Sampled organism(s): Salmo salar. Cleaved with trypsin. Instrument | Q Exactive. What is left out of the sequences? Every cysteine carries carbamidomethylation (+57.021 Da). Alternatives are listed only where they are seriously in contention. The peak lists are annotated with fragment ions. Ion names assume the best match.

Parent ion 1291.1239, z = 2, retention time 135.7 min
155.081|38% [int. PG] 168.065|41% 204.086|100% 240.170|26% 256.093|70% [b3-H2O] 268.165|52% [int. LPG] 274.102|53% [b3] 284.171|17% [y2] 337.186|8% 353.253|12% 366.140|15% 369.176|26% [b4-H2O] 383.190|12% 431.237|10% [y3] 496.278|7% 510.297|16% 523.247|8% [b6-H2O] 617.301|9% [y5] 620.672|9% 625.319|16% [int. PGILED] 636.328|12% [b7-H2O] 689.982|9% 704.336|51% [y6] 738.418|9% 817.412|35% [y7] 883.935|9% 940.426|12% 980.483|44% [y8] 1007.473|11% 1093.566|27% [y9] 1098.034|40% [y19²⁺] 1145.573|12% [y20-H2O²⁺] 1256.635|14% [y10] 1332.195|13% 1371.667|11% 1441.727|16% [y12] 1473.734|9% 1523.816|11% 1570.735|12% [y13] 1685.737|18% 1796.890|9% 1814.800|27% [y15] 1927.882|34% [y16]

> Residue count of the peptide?
Length: 23 residues.

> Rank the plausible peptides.
DASLPGILEDEANYLYISDAFHK (99%)

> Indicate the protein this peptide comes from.
Antithrombin-III (antithrombin, Q9PTA8), residues 368 to 390.